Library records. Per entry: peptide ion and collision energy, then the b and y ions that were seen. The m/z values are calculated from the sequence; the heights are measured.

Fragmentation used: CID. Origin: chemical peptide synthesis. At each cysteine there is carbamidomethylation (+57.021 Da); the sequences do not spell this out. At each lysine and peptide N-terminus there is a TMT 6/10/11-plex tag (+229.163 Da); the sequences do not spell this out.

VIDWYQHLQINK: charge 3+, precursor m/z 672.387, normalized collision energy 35
329.239 3 b1+
376.276 10 y1+
442.323 3 b2+
490.319 44 y2+
491.306 31 y6++
555.335 1 y7++
557.350 44 b3+
586.309 100 b7++
603.403 51 y3+
636.867 2 y8++
642.851 54 b8++
706.880 75 b9++
729.906 45 y9++
731.461 82 y4+
743.429 13 b4+
763.422 31 b10++
787.420 2 y10++
820.443 9 b11++
843.962 6 y11++
844.545 42 y5+
906.492 13 b5+
981.604 8 y6+
1034.551 55 b6+
1171.610 5 b7+

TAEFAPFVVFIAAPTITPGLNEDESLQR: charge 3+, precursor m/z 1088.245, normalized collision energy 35
416.262 1 y3+
503.294 3 y4+
531.298 1 b3+
629.307 4 y11++
632.336 2 y5+
678.366 3 b4+
679.831 6 y12++
747.363 2 y6+
749.403 14 b5+
835.423 67 y15++
846.456 2 b6+
870.942 23 y16++
876.406 2 y7+
906.460 4 y17++
963.002 2 y18++
990.449 9 y8+
993.524 8 b7+
1036.537 2 y19++
1092.593 6 b8+
1103.533 2 y9+
1160.554 5 y10+
1191.661 14 b9+
1257.607 100 y11+
1338.729 6 b10+
1358.655 72 y12+
1451.814 9 b11+
1471.739 5 y13+
1522.851 16 b12+
1572.786 2 y14+
1593.888 52 b13+
1669.839 45 y15+
1740.876 8 y16+
1811.913 2 y17+
1905.072 3 b16+

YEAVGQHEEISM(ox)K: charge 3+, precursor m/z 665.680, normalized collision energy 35
376.276 16 y1+
507.764 23 b7++
522.276 3 b2+
523.311 9 y2+
559.789 9 y7++
572.285 52 b8++
593.313 7 b3+
610.343 39 y3+
623.819 5 y8++
636.807 100 b9++
652.329 3 y9++
692.382 7 b4+
693.349 47 b10++
723.427 18 y4+
736.865 14 b11++
749.403 4 b5+
801.903 4 y12++
810.382 7 b12++
852.470 18 y5+
877.462 26 b6+
981.512 11 y6+
1014.521 3 b7+

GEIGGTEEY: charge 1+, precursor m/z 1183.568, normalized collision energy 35
416.234 26 b2+
529.318 25 b3+
586.340 17 b4+
643.361 14 b5+
744.409 23 b6+
768.341 2 y7+
873.452 65 b7+
1002.494 100 b8+